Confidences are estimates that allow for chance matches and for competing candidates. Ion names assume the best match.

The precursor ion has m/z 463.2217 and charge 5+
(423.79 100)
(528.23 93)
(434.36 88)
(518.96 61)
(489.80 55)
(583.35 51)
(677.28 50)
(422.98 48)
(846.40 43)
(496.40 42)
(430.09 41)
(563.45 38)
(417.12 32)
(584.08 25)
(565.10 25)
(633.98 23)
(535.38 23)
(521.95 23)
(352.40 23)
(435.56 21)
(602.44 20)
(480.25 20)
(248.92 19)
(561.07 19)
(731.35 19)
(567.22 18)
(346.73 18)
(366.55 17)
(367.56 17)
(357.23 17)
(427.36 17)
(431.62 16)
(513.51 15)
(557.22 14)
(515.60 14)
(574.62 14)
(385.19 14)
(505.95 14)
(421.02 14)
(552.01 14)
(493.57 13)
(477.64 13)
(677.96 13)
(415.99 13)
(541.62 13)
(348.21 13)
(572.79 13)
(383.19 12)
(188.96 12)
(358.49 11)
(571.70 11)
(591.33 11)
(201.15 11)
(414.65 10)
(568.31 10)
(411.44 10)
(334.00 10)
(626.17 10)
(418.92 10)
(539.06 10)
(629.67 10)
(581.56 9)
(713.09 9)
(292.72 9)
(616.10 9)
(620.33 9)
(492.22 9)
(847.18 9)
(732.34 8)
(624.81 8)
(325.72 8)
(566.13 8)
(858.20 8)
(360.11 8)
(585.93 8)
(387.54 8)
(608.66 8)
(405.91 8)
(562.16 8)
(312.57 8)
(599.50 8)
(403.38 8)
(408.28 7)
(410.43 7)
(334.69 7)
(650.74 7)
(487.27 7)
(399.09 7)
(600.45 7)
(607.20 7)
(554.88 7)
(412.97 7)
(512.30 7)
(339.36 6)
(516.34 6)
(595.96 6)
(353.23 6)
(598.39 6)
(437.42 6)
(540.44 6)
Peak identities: {"y4+": 496.40, "y5+": 567.22, "y9++": 518.96, "y10++": 583.35, "y11++": 633.98, "y11+++": 422.98, "y12++": 677.28, "y13+++": 489.80, "y14+++": 528.23, "b5+": 487.27, "b6+": 602.44, "b7+": 731.35, "b8+": 846.40, "b8++": 423.79, "y7++ or y11-H2O+++": 417.12, "b11++ or y10-H2O++": 574.62, "b7+ iso1": 732.34}
Call: ASRGDDEDISTEFGHKAPSHR
Estimated probability: 99%
Modified residues: none
Explained intensity: 39%
Cleavages seen: 10 of 20
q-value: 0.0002
Protein's organism: Mus musculus

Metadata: Species sampled: Mus musculus. Recorded for this sample: material: heart ventricle lysate. The proteins were cleaved with trypsin. Setup: LTQ Orbitrap Discovery, CID. The fragment scans are low resolution (about ±0.5 m/z).